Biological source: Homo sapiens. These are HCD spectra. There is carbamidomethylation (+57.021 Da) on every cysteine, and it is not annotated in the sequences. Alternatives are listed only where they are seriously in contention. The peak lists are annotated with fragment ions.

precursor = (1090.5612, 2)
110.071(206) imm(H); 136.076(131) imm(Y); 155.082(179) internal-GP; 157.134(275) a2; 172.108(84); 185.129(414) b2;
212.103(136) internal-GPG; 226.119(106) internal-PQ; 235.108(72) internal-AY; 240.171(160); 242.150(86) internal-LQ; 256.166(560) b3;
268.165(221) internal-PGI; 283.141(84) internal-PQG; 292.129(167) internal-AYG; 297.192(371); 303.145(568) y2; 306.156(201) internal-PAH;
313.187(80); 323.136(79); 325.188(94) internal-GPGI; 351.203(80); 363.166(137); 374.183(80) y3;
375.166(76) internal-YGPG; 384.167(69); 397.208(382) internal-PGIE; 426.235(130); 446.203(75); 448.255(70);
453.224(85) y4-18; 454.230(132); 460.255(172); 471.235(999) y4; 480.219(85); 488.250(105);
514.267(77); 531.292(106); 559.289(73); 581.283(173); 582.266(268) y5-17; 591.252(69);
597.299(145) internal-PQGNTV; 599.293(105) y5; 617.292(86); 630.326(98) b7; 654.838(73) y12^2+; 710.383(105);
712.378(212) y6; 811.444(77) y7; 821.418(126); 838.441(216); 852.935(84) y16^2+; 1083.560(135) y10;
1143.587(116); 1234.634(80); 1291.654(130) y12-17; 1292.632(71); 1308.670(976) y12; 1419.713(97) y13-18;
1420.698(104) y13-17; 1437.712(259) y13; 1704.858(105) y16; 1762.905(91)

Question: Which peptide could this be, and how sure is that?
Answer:
#1 AIAYGPGIEPQGNTVLQPAHF [99%]

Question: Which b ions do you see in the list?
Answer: b2, b3 and b7.

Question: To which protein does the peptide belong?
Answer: Filamin-C (FLNC, Q14315), residues 278 to 298.